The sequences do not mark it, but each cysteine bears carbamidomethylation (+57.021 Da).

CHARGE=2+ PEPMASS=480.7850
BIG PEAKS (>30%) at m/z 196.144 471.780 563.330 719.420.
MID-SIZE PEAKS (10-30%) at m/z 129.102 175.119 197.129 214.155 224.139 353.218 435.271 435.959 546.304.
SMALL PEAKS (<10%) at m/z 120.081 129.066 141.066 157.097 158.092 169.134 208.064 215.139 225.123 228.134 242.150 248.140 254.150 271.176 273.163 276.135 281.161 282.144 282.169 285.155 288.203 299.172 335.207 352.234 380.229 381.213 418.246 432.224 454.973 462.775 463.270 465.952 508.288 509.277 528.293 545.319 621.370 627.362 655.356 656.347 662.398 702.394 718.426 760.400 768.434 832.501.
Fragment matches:
120.081	F immonium
129.102	internal GV-CO
157.097	internal GV
158.092	y1-NH3
175.119	y1
214.155	a2
224.139	b2-H2O
225.123	b2-NH3
228.134	internal VQ
242.150	b2
248.140	internal QF-CO
271.176	a3
276.135	internal QF
281.161	b3-H2O
282.144	b3-NH3
282.169	y4++
285.155	internal GVQ
288.203	y2
299.172	b3
380.229	b4-H2O
381.213	b4-NH3
418.246	y3-NH3
432.224	internal GVQF
435.271	y3
471.780	parent-H2O++
508.288	b5-H2O
509.277	b5-NH3
545.319	y4-H2O
546.304	y4-NH3
563.330	y4
655.356	b6-H2O
662.398	y5
702.394	y6-NH3
719.420	y6
768.434	b7-H2O
832.501	y7
Peptide: QLGVQFLR
How sure: firm
Formula: C44H73N13O11 | Matched intensity: 77% | Bond coverage: 7 of 7 | Taxon: Homo sapiens | Measured neutral mass: 959.555 Da | Order taken from the database: none

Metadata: The material is from Homo sapiens. Method used for fragmentation: HCD.